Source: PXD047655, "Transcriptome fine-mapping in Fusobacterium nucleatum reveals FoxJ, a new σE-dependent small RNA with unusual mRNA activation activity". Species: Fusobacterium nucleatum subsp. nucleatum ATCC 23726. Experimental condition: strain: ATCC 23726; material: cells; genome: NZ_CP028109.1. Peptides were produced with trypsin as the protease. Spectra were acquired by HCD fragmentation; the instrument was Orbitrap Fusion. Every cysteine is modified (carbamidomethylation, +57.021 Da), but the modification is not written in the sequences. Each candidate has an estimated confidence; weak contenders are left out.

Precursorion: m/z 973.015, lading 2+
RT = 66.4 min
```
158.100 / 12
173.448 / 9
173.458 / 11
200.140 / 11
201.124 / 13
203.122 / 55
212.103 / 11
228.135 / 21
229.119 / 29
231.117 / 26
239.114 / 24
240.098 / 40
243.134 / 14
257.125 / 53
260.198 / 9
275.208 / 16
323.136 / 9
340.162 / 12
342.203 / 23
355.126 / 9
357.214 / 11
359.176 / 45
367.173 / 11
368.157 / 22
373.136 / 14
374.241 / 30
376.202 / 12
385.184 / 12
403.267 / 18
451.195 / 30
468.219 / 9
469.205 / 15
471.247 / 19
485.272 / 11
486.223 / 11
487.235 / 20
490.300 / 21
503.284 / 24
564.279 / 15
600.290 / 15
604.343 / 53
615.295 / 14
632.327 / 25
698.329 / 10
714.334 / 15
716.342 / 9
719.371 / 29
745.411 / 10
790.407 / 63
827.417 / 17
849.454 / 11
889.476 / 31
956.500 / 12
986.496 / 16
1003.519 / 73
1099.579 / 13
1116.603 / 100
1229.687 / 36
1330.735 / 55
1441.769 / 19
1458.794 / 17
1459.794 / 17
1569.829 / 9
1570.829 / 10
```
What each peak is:
internal-AK: 200.140
a2: 203.122
internal-VQ: 228.135
b2: 231.117
internal-QQ: 257.125
y2: 275.208
b3: 359.176
internal-QQQ: 385.184
y4: 403.267
b4: 487.235
y5: 490.300
y6: 604.343
b5: 615.295
b6-H2O: 698.329
b6: 716.342
y7: 719.371
y8: 790.407
y16-NH3++: 849.454
y9: 889.476
y10-NH3: 986.496
y10: 1003.519
y11-NH3: 1099.579
y11: 1116.603
y12: 1229.687
y13: 1330.735
y14-NH3: 1441.769
y14: 1458.794
y14 M+1: 1459.794
y15-NH3: 1569.829
y15-NH3 M+1: 1570.829
Peptide call: MVQQQTILNVADNSGAKK
Match confidence: almost certain, 99%
Elemental formula: C81H141N25O28S
Monoisotopic mass: 1944.0099 Da
Matched intensity: 62%
Bonds covered: 14 of 17
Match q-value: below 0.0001
Species: Fusobacterium nucleatum
Neutral mass: 1944.015 Da